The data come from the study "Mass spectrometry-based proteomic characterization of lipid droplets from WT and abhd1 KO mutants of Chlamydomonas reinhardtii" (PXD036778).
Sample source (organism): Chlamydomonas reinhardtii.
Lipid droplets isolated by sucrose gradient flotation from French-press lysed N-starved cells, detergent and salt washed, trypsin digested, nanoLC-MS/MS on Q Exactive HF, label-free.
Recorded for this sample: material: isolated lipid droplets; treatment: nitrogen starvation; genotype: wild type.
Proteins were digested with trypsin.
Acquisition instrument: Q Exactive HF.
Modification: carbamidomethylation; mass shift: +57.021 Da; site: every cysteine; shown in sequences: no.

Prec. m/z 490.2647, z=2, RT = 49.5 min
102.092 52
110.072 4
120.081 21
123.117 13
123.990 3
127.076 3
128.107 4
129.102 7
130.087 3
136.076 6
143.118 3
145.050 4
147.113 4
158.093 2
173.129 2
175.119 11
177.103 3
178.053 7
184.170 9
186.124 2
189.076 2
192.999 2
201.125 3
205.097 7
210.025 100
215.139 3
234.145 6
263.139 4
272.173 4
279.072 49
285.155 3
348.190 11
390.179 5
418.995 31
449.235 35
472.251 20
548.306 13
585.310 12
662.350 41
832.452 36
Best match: FGLNVTNSK
Est. probability: 0.99
Lower-ranked matches: none
Modified residues: none
Calculated mass: 978.5134 Da
Precursor mass error: +1.4 ppm
Share of listed intensity explained: 34%
Cleavages seen: 8 of 8
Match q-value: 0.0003
Protein match: EF-hand domain-containing protein (CHLRE_02g108900v5, A8I3M2)
Position in protein: 23-31
Precursor neutral mass: 978.515 Da
Labelled peaks:
662.350,y6
832.452,y8
449.235,y4
120.081,immonium F
548.306,y5
348.190,y3
129.102,y1-18
205.097,b2
234.145,y2
147.113,y1
177.103,a2
130.087,y1-17
285.155,int. GLN